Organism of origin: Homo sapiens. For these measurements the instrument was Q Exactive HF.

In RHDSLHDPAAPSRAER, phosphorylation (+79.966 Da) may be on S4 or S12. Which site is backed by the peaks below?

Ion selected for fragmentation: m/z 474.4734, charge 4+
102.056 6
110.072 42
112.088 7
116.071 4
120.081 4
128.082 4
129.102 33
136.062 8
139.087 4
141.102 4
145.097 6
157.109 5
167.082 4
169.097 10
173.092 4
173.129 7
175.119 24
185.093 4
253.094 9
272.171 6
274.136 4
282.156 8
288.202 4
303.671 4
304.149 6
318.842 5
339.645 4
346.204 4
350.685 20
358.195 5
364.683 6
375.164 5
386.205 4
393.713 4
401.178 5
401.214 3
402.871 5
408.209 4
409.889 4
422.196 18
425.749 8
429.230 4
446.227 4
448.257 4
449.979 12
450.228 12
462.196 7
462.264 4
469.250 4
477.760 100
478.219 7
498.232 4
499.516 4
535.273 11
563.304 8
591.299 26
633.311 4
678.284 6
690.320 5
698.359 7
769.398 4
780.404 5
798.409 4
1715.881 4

The modification is placed on S4, which gives RHDS[+79.9663]LHDPAAPSRAER. The site that agrees with y11(3+) at 402.871, y9(2+) at 477.760 and y10(2+) at 535.273 is S4 and not S12.

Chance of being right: 99%
Fragment assignments:
102.06  imm(E)
110.07  imm(H)
112.09  imm(R-NH3)
141.10  internal-PA-CO
157.11  y1-H2O
167.08  internal-PS-H2O
169.10  internal-PA
175.12  y1
185.09  internal-PS
253.09  internal-HD
318.84  y9(3+)
358.20  y6(2+)
364.68  b6-H3PO4(2+)
393.71  y7(2+)
401.18  y14(4+)
402.87  y11(3+)
422.20  b7-H3PO4(2+)
429.23  y8(2+)
449.98  parent-H3PO4(4+)
450.23  parent-H3PO4(4+) 13C
469.25  y9-NH3(2+)
477.76  y9(2+)
478.22  b4-H3PO4
535.27  y10(2+)
591.30  b5-H3PO4
698.36  y6-NH3
769.40  y7-NH3